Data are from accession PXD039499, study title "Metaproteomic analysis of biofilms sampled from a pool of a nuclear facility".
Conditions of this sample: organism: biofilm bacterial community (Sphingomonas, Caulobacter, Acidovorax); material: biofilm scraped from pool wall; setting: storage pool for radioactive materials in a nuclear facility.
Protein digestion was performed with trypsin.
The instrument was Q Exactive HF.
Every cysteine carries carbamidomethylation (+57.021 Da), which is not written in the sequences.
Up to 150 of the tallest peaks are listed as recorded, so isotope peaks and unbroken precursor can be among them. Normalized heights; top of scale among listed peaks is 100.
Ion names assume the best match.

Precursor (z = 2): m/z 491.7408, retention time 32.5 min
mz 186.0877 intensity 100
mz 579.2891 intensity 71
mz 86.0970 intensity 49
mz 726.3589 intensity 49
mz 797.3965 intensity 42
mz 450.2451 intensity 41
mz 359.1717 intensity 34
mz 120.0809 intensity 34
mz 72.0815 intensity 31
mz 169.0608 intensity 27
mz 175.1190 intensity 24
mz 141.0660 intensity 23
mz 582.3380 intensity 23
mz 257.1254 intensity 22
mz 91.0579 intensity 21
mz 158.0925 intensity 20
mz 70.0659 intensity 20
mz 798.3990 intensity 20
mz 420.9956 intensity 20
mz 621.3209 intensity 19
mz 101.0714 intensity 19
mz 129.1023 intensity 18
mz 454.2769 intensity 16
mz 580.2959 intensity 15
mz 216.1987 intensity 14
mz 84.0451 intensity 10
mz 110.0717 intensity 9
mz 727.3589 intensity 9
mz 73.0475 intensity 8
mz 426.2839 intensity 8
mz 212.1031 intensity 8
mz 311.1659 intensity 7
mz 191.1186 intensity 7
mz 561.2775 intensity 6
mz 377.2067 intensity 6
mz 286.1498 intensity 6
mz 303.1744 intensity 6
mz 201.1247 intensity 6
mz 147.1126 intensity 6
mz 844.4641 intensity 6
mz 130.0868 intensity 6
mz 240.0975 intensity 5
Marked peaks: 175.1190 y1 +R, 303.1744 y2 +Q, 450.2451 y3 +F, 579.2891 y4 +E, 726.3589 y5 +F, 797.3965 y6 +A, 186.0877 b2 +AN, 257.1254 b3 +A, 286.1498 y2-NH3, 561.2775 y4-H2O, 169.0608 b2-NH3, 240.0975 b3-NH3, 158.0925 a2, 84.0451 imm(E-H2O), 101.0714 imm(Q), 120.0809 imm(F), 580.2959 y4 iso1, 727.3589 y5 iso1, 798.3990 y6 iso1
Peptide call: ANAFEFQR
Estimated confidence: 0.99
Modifications: none
Formula: C44H63N13O13
Neutral mass: 981.467 Da
Residues whose order the peaks leave open: A1-N2